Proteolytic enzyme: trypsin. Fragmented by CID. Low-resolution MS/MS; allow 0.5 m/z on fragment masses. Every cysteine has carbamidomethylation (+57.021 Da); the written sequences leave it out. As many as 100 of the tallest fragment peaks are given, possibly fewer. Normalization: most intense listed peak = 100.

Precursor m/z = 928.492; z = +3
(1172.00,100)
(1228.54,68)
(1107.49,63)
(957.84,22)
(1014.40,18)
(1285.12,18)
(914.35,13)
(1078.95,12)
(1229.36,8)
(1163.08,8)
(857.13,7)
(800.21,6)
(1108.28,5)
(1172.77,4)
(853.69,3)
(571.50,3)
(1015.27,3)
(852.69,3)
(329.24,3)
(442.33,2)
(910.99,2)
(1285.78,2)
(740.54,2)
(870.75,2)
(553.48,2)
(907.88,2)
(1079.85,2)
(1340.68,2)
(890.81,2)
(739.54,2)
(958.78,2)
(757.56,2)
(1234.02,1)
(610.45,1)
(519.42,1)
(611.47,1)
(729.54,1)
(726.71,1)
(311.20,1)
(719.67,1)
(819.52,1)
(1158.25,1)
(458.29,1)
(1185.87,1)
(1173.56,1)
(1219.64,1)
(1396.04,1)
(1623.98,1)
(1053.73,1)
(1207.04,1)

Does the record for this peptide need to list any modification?
No.

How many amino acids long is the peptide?
The peptide has 25 residues.

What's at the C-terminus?
Lysine, symbol K.

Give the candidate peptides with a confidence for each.
#1 NTLIEGELSDLFAVIQAIHEAPFQK | firm

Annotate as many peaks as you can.
b3 = 329.24, b4 = 442.33, b5-18 = 553.48, b5 = 571.50, b7-17 = 740.54, b8-18 = 852.69, b8-17 = 853.69, b8 = 870.75, y16^2 = 914.35, y17^2 or b9 = 957.84, y18^2 = 1014.40, y19^2 = 1078.95, y20^2 = 1107.49, y21^2 = 1172.00, y22^2 = 1228.54, y23^2 = 1285.12

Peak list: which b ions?
b3, b4, b5 and b8.

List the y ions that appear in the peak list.
y16, y18, y19, y20, y21, y22 and y23.

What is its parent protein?
UPF0045 protein YqgV (yqgV, P54499), residues 46 to 70.

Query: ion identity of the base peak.
Ion: y21^2. m/z: 1172.00. Corresponds to the last 21 residues (EGELSDLFAVIQAIHEAPFQK), charge 2+.